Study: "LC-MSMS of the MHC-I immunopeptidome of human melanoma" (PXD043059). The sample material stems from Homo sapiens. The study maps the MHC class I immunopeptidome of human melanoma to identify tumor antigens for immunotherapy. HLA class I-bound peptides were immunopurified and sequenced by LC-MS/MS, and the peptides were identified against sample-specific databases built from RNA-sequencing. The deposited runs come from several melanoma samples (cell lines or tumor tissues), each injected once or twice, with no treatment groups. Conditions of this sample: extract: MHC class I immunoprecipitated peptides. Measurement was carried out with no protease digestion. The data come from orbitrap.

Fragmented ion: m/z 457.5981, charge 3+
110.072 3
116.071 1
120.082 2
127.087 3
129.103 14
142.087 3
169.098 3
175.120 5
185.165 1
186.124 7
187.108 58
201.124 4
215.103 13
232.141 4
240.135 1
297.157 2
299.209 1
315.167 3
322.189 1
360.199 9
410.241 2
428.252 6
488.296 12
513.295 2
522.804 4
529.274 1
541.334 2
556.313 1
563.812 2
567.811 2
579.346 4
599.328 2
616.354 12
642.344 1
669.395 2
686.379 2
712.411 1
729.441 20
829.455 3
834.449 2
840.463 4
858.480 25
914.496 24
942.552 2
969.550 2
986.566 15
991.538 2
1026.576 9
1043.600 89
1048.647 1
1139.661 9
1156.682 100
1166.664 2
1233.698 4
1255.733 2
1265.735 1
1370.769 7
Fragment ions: 1156.68: y10+; 1043.60: y9+; 187.11: a2+; 858.48: y7+; 729.44: y6+; 986.57: y8+; 215.10: b2+; 616.35: y5+; 488.30: y4+; 1026.58: y9-NH3+; 360.20: y3+; 186.12: int. GK; 428.25: int. IGKE; 175.12: y1+; 840.46: y7-H2O+; 232.14: y2+; 315.17: int. GKE; 599.33: y5-NH3+; 297.16: int. GKE-H2O; 969.55: y8-NH3+; 299.21: int. IGK; 712.41: y6-NH3+; 642.34: b6+
Candidates:
#1 DVIGKELQKQGR [very high]
Formula: C58H103N19O19
Intensity explained: 77%
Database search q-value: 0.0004
Species: Homo sapiens
Observed mass: 1369.772 Da
Order not fixed by the main ion series: D1-V2